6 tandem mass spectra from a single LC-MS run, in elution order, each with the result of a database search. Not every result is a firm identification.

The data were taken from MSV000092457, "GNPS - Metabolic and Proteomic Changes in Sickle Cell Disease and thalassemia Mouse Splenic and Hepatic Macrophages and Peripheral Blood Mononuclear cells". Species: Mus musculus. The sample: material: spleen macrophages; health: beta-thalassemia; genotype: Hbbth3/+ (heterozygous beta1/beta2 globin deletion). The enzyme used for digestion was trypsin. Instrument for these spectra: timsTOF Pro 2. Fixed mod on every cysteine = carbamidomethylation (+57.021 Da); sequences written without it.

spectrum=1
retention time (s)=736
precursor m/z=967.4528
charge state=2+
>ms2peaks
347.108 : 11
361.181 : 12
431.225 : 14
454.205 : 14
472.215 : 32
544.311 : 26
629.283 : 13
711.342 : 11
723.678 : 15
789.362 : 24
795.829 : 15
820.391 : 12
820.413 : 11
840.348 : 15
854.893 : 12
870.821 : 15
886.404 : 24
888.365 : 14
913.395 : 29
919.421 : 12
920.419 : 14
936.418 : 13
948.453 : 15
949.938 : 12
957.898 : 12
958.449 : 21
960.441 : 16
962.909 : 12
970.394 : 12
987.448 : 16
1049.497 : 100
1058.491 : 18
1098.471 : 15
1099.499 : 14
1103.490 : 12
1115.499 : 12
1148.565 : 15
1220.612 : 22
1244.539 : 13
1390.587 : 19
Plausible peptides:
- NAASQQDAVTEGAM(+15.99)PAATGK: good, 90%
Error: +3.3 ppm | Source protein: Myb-binding protein 1A (Mybbp1a, Q7TPV4) | Order not shown by the fragments: N1-Q5, Q6-A8, G12-M14, P15-K20
Identified fragments: 1049.497 y11, 472.215 b5, 544.311 y6, 958.449 parent-H2O^2+, 1390.587 b14, 1148.565 y12, 948.453 y10, 1098.471 b11-NH3, 454.205 b5-H2O, 1115.499 b11

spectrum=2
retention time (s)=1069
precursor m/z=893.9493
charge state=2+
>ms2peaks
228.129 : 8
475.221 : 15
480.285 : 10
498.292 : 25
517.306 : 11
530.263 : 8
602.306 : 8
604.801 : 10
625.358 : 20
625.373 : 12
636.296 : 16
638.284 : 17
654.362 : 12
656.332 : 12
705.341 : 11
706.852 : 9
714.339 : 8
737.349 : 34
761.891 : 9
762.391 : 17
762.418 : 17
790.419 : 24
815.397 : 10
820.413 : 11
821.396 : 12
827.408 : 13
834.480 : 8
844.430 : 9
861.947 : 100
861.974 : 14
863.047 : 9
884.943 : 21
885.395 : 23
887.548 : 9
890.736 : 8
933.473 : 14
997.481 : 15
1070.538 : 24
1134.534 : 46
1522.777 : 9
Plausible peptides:
- SLITTHHLM(+15.99)VYGNER: good, 90%
Error: +0.5 ppm | Source protein: Phosphatidylinositol-binding clathrin assembly protein (Picalm, Q7M6Y3) | Order not shown by the fragments: S1-T5, L8-M9, G12-R15
Identified fragments: 861.947 parent-CH4SO^2+, 1134.534 y9, 737.349 y6, 498.292 b5-H2O, 790.419 b7, 884.943 parent-H2O^2+, 762.418 a7, 638.284 y5, 636.296 y10^2+, 997.481 y8, 475.221 y4, 933.473 y8-CH4SO

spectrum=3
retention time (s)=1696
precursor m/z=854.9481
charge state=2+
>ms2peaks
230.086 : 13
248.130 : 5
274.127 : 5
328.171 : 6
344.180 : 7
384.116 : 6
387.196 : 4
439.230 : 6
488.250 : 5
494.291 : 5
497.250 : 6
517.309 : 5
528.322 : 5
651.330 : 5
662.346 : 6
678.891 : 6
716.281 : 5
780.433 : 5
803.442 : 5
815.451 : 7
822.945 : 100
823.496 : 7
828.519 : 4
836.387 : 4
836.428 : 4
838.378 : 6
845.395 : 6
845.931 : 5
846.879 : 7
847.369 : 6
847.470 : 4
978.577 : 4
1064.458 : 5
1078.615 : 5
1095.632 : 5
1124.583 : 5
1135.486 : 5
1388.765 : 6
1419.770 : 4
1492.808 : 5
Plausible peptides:
- CLIYTQILRPEM(+15.99)R: tentative, 60%
- something unlisted: tentative, 40%
Identified fragments: 822.945 parent-CH4SO^2+, 274.127 b2, 845.931 parent-H2O^2+, 1095.632 y9-CH4SO, 651.330 b5, 387.196 y3-CH4SO

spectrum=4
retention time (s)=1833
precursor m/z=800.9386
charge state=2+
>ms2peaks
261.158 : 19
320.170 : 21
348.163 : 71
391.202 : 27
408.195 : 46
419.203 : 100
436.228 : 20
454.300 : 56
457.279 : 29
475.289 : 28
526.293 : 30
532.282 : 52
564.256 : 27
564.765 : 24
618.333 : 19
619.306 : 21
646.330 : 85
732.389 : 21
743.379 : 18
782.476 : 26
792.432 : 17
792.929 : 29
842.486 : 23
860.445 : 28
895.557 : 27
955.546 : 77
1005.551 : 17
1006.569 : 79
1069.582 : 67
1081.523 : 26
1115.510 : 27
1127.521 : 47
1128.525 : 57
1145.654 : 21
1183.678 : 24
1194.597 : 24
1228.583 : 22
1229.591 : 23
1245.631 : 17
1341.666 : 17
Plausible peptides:
- (-17.03)-QVHALNPEENLIIK: firm, 99%
Error: +0.4 ppm | Source protein: DNA damage-regulated autophagy modulator protein 2 (Dram2, Q9CR48) | Order not shown by the fragments: Q1-H3, E8-N10, I13-K14
Identified fragments: 419.203 b4, 646.330 b6, 955.546 y8, 348.163 b3, 1069.582 y9, 454.300 int. NLII, 532.282 b5, 526.293 y9-H2O^2+, 792.929 parent-NH3^2+ M+1, 1115.510 b10, 1229.591 b11 M+1, 1228.583 b11, 320.170 a3, 436.228 int. HALN, 618.333 a6, 743.379 b7, 1341.666 b12, 792.432 parent-NH3^2+

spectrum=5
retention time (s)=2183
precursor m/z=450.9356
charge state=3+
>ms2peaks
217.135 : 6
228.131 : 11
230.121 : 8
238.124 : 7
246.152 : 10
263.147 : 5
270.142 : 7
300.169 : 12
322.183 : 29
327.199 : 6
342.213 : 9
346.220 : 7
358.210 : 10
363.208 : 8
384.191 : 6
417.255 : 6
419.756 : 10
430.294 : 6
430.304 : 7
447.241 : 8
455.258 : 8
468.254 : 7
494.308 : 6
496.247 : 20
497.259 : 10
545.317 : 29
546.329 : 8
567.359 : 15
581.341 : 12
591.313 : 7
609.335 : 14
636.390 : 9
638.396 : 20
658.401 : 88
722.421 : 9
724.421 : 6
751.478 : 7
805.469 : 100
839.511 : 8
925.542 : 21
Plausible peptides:
- VVNLSSIAHLIGK: good, 90%
Error: -13.4 ppm | Source protein: Retinol dehydrogenase 12 (Rdh12, Q8BYK4) | Order not shown by the fragments: V1-L4, L10-K13
Identified fragments: 925.542 y9, 638.396 y6, 567.359 y5, 419.756 y8^2+, 430.304 y4, 751.478 y7

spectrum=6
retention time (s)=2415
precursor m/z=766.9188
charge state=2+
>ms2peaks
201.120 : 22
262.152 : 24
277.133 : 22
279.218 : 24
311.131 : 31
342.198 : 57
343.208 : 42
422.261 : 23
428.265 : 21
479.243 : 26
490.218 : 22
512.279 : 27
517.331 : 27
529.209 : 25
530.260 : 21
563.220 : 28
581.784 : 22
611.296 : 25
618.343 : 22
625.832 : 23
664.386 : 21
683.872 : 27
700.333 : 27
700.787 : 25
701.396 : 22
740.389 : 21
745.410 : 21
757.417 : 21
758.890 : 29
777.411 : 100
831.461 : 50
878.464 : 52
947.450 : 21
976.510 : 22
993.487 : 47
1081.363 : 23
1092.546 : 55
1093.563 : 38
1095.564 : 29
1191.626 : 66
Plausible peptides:
- DLLVVDTPGLFDTK: good, 90%
Error: +6.3 ppm | Source protein: GTPase, IMAP family member 7 (Gimap7, Q8R379) | Order not shown by the fragments: D1-L3, P8-K14
Identified fragments: 777.411 y7, 1191.626 y11, 342.198 b3, 1092.546 y10, 878.464 y8, 993.487 y9, 201.120 a2, 530.260 int. PGLFD